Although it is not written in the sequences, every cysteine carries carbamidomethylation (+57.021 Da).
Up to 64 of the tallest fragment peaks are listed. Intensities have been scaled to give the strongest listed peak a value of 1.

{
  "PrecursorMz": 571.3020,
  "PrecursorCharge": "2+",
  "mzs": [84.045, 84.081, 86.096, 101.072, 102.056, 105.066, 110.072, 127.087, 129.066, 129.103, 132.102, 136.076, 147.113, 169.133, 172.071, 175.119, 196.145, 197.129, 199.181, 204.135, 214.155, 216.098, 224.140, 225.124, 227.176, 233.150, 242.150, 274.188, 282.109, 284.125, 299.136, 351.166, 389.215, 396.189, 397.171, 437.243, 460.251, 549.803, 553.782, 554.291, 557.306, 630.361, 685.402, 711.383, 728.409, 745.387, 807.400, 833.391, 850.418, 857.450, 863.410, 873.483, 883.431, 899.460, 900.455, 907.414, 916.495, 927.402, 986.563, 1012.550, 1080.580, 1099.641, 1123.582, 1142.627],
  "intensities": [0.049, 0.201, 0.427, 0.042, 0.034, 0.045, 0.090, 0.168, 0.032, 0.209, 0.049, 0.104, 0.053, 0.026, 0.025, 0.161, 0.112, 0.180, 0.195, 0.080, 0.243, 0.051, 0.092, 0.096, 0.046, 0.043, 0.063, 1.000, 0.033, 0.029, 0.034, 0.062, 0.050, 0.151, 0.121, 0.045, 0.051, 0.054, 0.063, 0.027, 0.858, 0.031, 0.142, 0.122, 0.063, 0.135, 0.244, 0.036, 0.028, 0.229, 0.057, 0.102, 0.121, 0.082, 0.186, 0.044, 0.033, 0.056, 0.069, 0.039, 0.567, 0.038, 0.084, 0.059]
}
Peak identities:
m/z 175.12: y1
m/z 274.19: y2
m/z 389.22: y3
m/z 460.25: y4
m/z 557.31: y5
m/z 728.41: y6
m/z 900.46: y8
m/z 242.15: b2
m/z 711.38: y6-NH3
m/z 883.43: y8-NH3
m/z 224.14: b2-H2O
m/z 225.12: b2-NH3
m/z 396.19: b4-H2O
m/z 397.17: b4-NH3
m/z 101.07: a1
m/z 214.16: a2
m/z 284.13: internal-PAD
m/z 84.05: imm(Q-NH3)
m/z 86.10: imm(L/I)
Likeliest peptide: QLGDK[Carbamyl]PADVR, 0.90
Modifications: carbamylation on K5
Formula: C47H80N16O17
Monoisotopic mass: 1140.5887 Da
Precursor error: +0.6 ppm
Intensity explained: 49%
Bonds covered: 7 of 9
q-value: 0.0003
Protein's organism: Enterobacter cloacae
Measured neutral mass: 1140.589 Da
Order not shown by the fragments: Q1-L2, G3-D4

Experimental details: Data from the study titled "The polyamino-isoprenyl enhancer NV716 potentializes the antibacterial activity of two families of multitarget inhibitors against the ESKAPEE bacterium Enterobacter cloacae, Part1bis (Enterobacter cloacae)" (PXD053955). Source species: Enterobacter cloacae. Sample details: strain: ATCC 23355; material: cell lysate; extract: streptavidin enrichment of click-labelled proteins. Proteolytic enzyme: trypsin. Instrument: Q Exactive Plus. Fragments with a clear isotope pattern were recalculated as singly charged ions.